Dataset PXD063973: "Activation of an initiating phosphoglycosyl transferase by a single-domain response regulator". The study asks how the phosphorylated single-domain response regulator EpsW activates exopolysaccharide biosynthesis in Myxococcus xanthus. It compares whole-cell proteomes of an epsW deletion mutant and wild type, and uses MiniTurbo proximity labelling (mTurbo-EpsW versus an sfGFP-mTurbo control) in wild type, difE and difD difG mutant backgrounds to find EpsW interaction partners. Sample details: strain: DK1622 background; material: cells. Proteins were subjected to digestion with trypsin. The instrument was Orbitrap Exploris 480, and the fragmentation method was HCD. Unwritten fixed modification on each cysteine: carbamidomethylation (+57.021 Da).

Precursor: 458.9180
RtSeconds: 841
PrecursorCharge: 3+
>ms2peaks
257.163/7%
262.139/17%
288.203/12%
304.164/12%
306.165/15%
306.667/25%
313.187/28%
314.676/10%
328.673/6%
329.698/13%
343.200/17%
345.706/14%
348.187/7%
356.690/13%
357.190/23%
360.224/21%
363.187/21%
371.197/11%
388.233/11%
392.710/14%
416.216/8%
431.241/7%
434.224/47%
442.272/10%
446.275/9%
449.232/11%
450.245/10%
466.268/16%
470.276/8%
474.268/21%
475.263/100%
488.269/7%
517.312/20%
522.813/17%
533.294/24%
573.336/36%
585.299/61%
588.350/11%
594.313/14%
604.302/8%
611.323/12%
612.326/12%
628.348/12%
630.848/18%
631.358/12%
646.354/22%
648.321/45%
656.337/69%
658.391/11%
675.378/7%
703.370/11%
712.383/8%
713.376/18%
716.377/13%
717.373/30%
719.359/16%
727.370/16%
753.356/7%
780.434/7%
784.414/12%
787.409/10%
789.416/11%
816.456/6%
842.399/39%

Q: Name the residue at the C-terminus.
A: R, that is, arginine.

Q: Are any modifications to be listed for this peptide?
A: Yes, the peptide carries methylation on K5.

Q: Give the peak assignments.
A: 475.26 -> y4 | 573.34 -> y10++ | 630.85 -> y11++ | 522.81 -> y9++ | 466.27 -> y8++ | 789.42 -> y7 | 588.35 -> y5 | 371.20 -> y3-NH3 | 388.23 -> y3 | 787.41 -> b7 | 675.38 -> y6 | 257.16 -> y2-NH3

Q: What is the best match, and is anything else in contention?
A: NDTIK[Methyl]NSISNVR (90%)

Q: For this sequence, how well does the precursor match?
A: Using the theoretical m/z of 458.9160, one obtains an error of +4.3 ppm.